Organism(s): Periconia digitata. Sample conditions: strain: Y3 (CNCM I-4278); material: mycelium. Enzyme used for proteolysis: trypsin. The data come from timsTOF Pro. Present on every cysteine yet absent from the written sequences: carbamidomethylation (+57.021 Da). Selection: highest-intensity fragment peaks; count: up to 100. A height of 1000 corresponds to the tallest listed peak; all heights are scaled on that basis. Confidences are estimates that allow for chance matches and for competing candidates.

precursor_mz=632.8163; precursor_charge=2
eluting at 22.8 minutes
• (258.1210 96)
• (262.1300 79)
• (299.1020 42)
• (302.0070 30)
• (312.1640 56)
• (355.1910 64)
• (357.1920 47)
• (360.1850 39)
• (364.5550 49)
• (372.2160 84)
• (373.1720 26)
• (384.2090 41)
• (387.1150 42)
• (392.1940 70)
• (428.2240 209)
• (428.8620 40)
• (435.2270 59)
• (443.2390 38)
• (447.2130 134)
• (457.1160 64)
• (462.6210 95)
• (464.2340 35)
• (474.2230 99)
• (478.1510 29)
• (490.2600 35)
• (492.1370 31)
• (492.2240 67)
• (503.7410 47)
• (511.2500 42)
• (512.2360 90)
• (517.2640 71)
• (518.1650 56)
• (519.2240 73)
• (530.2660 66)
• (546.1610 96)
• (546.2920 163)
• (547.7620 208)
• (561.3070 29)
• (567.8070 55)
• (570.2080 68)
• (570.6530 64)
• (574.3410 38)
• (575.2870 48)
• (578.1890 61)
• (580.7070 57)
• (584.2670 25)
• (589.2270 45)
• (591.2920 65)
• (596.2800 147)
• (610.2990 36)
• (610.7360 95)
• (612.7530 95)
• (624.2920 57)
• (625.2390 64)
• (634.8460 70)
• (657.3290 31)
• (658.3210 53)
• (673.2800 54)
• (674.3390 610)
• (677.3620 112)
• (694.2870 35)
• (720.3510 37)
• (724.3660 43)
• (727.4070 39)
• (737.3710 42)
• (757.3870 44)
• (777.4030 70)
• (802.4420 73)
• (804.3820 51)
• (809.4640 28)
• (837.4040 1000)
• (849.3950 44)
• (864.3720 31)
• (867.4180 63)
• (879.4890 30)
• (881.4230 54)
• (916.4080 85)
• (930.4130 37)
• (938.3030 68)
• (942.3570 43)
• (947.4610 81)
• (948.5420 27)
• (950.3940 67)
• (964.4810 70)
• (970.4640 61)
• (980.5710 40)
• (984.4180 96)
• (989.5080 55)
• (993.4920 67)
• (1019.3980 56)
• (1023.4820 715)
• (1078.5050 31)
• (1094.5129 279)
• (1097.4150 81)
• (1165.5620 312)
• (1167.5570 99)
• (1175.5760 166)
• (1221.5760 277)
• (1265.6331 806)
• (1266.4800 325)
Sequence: VAAWYQVGQDK 0.99
PTMs: none; Formula: C58H85N15O17; Error: -5.3 ppm; Cleavages seen: 7 of 10; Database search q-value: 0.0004; Protein's organism: Periconia digitata; Specificity: one end was not made by the enzyme; Residues whose order the peaks leave open: G8-K11
Fragment matches:
mz,ion
373.1720,y3-NH3
428.2240,b4
447.2130,y4
492.2240,AAWY internal
503.7410,y8-NH3²⁺
512.2360,y8²⁺
546.2920,y5
547.7620,y9²⁺
591.2920,b5
624.2920,p-NH3²⁺
657.3290,y6-NH3
674.3390,y6
837.4040,y7
1023.4820,y8
1094.5129,y9
1165.5620,y10